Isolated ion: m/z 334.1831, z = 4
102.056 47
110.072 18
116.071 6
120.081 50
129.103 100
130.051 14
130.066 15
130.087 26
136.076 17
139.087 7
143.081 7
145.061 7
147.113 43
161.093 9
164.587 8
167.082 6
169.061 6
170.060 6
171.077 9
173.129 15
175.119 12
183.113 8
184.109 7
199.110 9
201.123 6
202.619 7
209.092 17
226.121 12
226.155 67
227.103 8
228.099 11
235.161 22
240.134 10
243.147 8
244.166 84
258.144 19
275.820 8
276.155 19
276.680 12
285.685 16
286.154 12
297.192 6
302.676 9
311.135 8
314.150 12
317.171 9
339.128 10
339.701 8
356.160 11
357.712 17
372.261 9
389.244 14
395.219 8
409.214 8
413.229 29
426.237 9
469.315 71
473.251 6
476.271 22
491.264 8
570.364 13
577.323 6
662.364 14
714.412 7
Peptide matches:
1) NKFTEGSTPKPK - 99%
Modifications: none
Formula: C59H96N16O19
Calculated mass: 1332.7038 Da
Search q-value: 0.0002
Species: Plasmodium falciparum
Residues the ladder does not order: N1-K2, F3-T4, G6-S7
Fragment annotation: 147.11 y1, 244.17 y2, 372.26 y3, 469.32 y4, 235.16 y4^2, 570.36 y5, 285.69 y5^2, 714.41 y7, 357.71 y7^2, 243.15 b2, 491.26 b4, 129.10 y1-H2O, 130.09 y1-NH3, 226.16 y2-H2O, 276.68 y5-H2O^2, 413.23 y8-H2O^2, 226.12 b2-NH3, 473.25 b4-H2O, 102.06 immonium E, 120.08 immonium F

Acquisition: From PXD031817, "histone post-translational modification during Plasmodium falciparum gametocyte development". Sample from Plasmodium falciparum 3D7. The study characterizes histone post-translational modifications in Plasmodium falciparum gametocytes across development. Histones were extracted from early (day 4, stage II), middle (day 8, stage III-IV) and late (day 12, stage V) gametocytes and analysed by mass spectrometry. The sample: strain: 3D7; material: gametocytes; extract: acid-extracted histones, in-gel digest. Proteins were cut into peptides with trypsin. Acquired on Q Exactive Plus.